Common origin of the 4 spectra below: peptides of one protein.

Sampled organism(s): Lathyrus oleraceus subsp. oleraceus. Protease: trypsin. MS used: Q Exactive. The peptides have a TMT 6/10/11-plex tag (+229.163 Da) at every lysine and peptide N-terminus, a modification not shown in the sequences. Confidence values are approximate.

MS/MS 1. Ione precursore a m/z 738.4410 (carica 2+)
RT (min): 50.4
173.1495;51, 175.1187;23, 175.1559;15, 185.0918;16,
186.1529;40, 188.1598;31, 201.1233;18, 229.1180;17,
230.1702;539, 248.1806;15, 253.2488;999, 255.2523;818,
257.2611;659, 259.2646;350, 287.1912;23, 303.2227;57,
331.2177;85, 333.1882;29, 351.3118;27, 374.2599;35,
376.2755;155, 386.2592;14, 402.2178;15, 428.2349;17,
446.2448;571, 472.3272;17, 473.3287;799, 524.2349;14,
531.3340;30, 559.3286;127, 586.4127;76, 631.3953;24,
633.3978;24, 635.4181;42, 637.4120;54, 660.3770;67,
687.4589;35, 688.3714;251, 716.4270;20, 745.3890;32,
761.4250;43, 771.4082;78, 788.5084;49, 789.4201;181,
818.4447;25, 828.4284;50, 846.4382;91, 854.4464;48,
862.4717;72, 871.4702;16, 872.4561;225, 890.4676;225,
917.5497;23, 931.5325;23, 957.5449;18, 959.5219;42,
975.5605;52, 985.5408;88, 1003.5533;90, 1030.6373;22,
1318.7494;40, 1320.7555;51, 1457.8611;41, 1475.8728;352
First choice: TDLETTLPK, near certain, 99%
Interpreted peaks: 230.17 cleaved tag, 303.22 a1, 331.22 b1, 376.28 y1, 428.23 b2-H2O, 446.24 b2, 473.33 y2, 531.33 a3, 559.33 b3, 586.41 y3, 660.38 a4, 687.46 y4, 688.37 b4, 761.43 a5, 771.41 b5-H2O, 788.51 y5, 789.42 b5, 862.47 a6, 872.46 b6-H2O, 890.47 b6, 917.55 y6, 975.56 a7, 985.54 b7-H2O, 1003.55 b7, 1030.64 y7, 1475.87 precursor

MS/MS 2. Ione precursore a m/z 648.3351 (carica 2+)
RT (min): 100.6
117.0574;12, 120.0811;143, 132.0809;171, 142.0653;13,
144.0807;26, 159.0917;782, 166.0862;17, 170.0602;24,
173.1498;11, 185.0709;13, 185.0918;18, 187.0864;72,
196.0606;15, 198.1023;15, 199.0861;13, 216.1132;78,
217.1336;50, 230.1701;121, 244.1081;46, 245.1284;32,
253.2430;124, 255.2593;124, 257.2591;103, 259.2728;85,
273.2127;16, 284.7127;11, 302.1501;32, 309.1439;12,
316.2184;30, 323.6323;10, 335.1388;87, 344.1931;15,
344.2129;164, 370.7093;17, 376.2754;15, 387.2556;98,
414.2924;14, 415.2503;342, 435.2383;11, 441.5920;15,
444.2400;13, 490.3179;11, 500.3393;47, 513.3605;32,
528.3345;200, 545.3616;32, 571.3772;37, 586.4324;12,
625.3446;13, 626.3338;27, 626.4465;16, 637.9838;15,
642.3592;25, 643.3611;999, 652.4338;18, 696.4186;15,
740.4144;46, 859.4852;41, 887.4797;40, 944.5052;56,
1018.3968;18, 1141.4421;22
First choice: NALDPFGWF, near certain, 99%
Interpreted peaks: 120.08 F immonium, 159.09 W immonium, 166.09 y1, 216.11 internal GW-CO, 217.13 internal PF-CO, 230.17 cleaved tag, 244.11 internal GW, 245.13 internal PF, 302.15 internal PFG, 316.22 a1, 344.21 b1, 387.26 a2, 415.25 b2, 500.34 a3, 528.33 b3, 625.34 b4-H2O, 626.33 b4-NH3, 643.36 b4, 740.41 b5, 859.49 a6, 887.48 b6, 944.51 b7

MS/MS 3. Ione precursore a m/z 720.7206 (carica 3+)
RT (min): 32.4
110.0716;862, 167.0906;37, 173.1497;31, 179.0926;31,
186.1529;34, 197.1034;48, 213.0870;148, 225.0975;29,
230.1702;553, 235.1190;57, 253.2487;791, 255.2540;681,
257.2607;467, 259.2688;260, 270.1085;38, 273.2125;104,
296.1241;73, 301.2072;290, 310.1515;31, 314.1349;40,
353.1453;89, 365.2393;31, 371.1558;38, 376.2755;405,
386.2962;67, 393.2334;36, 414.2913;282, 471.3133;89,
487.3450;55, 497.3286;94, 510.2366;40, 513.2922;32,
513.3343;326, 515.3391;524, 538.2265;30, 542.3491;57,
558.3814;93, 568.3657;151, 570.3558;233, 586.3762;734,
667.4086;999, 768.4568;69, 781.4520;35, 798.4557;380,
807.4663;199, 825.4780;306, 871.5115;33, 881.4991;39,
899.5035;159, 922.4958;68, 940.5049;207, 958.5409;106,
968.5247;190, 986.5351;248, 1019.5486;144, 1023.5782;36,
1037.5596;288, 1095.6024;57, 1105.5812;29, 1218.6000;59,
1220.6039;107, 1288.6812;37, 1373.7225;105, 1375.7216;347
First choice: ALTAPDTSHPN[+0.9840]GTPGHK, near certain, 99%
Interpreted peaks: 110.07 H immonium, 197.10 internal SH-CO, 213.09 internal PD, 225.10 internal SH, 230.17 cleaved tag, 235.12 internal HP, 270.11 internal PN[+0.9840]G, 273.21 a1, 296.12 internal PDT-H2O, 301.21 b1, 314.13 internal PDT, 371.16 internal PN[+0.9840]GT, 376.28 y1, 386.30 a2, 414.29 b2, 487.35 a3, 497.33 b3-H2O, 513.33 y2, 515.34 b3, 538.23 internal PDTSH, 558.38 a4, 568.37 b4-H2O, 570.36 y3, 586.38 b4, 667.41 y4, 768.46 y5, 798.46 b6, 807.47 y6-H2O, 825.48 y6, 871.51 a7, 881.50 b7-H2O, 899.50 b7, 922.50 y7-H2O, 940.50 y7, 958.54 a8, 968.52 b8-H2O, 986.54 b8, 1019.55 y8-H2O, 1037.56 y8, 1105.58 b9-H2O

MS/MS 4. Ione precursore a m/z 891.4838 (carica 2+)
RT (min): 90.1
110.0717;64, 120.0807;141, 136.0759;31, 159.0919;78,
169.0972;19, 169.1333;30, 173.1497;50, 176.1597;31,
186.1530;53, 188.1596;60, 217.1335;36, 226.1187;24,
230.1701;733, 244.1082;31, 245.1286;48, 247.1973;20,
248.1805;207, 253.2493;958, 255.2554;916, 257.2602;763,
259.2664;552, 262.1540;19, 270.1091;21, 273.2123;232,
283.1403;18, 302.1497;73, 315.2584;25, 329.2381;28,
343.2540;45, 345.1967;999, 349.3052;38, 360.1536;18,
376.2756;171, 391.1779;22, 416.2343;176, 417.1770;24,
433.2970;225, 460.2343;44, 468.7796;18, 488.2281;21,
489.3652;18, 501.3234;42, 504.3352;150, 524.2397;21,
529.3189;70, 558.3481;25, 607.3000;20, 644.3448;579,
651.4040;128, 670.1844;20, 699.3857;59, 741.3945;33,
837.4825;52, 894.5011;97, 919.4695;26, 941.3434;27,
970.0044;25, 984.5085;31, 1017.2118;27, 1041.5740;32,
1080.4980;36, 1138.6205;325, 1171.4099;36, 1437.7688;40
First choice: N[+0.9840]ALDPFGWFAGK, near certain, 99%
Interpreted peaks: 120.08 F immonium, 159.09 W immonium, 230.17 cleaved tag, 302.15 internal PFG, 345.20 b1, 360.15 internal DPF, 376.28 y1, 391.18 internal FGW, 416.23 b2, 417.18 internal DPFG, 433.30 y2, 488.23 internal PFGW, 501.32 a3, 504.34 y3, 529.32 b3, 644.34 b4, 651.40 y4, 741.39 b5, 837.48 y5, 894.50 y6, 1041.57 y7, 1138.62 y8, 1437.77 y11

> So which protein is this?
Peroxygenase (KIW84_063752, A0A9D4W9R0, Pisum sativum).

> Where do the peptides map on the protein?
TDLETTLPK (27-35), ALTAPDTSHPNGTPGHK (41-57), NALDPFGWF (182-190), NALDPFGWFAGK (182-193).

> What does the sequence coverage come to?
Out of 241 residues, 38; that is 16%.